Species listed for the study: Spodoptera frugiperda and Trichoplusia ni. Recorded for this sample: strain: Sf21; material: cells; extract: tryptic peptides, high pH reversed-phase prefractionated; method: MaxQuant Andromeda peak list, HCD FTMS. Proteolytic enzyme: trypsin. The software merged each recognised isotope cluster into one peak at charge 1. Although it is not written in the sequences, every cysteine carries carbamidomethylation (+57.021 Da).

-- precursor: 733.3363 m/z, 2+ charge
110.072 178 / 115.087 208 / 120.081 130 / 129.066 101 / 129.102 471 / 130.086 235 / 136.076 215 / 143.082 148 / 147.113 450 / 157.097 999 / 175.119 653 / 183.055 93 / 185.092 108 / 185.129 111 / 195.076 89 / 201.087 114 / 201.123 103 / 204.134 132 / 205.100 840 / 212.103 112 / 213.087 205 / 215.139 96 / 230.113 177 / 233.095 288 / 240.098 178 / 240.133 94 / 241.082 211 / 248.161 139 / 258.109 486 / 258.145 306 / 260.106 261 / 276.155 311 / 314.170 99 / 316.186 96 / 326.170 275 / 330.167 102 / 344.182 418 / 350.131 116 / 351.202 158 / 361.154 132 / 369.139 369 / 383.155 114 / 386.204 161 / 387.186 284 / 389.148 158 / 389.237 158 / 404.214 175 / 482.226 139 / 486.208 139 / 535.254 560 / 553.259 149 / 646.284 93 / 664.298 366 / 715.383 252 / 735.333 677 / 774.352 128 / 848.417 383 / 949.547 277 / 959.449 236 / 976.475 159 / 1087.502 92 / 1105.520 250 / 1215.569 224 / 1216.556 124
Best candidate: TMQEQLAEMQEK [very strong]
Mods: none
Explained intensity: 56%
Measured neutral mass: 1464.658 Da
Peak assignments: 205.100: a2; 735.333: y6; 535.254: y4; 258.109: internal-QE; 129.102: y1-H2O; 147.113: y1; 848.417: y7; 664.298: y5; 276.155: y2; 258.145: y2-H2O; 233.095: b2; 387.186: y3-NH3; 260.106: internal-MQ; 1105.520: y9; 959.449: y8-NH3; 130.086: y1-NH3; 1215.569: y10-H2O; 240.098: internal-QE-H2O; 230.113: internal-QE-CO; 404.214: y3; 386.204: y3-H2O; 976.475: y8; 389.148: internal-MQE; 553.259: y9++; 361.154: b3; 1216.556: y10-NH3; 201.087: internal-AE; 185.129: internal-LA; 314.170: internal-LAE; 646.284: y5-H2O; 1087.502: y9-H2O